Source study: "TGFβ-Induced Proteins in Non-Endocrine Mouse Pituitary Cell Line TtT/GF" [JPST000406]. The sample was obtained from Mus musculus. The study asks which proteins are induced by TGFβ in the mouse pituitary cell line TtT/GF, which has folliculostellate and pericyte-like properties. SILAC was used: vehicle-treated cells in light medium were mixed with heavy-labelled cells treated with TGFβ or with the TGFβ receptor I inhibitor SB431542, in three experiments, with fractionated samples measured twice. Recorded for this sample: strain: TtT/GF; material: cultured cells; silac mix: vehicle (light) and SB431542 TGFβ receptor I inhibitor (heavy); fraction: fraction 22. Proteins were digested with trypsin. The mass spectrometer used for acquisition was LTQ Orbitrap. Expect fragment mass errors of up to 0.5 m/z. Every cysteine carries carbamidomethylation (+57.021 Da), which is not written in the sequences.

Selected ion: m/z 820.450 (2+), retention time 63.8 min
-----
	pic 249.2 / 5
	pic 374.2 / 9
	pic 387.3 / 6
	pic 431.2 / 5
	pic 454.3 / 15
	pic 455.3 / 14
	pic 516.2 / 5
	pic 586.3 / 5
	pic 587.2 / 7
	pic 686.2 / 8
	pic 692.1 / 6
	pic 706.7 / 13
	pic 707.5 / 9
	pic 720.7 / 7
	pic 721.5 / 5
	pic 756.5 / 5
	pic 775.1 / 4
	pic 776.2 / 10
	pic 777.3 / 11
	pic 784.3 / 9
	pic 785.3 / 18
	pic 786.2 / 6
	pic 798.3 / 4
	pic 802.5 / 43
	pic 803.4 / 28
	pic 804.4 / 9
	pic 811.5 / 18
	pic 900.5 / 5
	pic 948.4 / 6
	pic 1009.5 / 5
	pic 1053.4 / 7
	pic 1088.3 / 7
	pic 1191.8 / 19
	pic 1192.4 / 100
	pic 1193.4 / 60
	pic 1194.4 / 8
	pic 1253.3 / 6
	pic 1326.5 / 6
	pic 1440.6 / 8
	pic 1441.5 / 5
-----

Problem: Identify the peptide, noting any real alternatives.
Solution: AQNK(+6)PFYVVAESFK(+6)
Certainty: 99%
Could also be: none close

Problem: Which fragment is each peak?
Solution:
y3: 387.3
y4: 516.2
y5: 587.2
y6: 686.2
y7: 785.3
y8: 948.4
y10: 1192.4
y11: 1326.5
y12: 1440.6
y12++: 720.7
b6: 692.1
b9: 1053.4
b11: 1253.3
b4-NH3: 431.2
precursor-H2O++: 811.5
y7 M+1: 786.2
y10 M+1: 1193.4
y12 M+1: 1441.5

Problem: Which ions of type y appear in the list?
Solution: y3, y4, y5, y6, y7, y8, y10, y11 and y12.

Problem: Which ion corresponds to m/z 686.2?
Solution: The peak at m/z 686.2 is the ion y6, which here means the last 6 residues (VAESFK), charge 1+.

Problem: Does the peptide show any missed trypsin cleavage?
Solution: None were missed.